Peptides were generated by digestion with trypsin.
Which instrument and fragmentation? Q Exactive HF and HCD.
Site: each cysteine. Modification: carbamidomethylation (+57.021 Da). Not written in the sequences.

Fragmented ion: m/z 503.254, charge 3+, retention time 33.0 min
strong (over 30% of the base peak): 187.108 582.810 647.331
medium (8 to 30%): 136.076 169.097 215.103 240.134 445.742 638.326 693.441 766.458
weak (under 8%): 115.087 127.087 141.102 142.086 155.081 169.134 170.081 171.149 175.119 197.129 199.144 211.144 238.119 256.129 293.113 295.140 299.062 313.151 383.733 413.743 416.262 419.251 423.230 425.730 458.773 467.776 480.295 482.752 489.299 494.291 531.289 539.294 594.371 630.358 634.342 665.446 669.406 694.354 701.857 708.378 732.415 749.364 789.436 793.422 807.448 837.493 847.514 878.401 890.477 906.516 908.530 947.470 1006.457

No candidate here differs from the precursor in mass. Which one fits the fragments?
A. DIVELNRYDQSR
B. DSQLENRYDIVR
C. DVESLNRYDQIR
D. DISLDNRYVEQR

Selected: C, DVESLNRYDQIR. Matched b and y ions: 1 for A, 2 for B, 10 for C and 5 for D.

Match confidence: almost certain
Assigned peaks:
175.119,y1
416.262,y3
531.289,y4
694.354,y5
425.730,y6 2+
482.752,y7 2+
539.294,y8 2+
582.810,y9 2+
647.331,y10 2+
215.103,b2
947.470,y7-NH3
638.326,y10-H2O 2+
187.108,a2
136.076,imm(Y)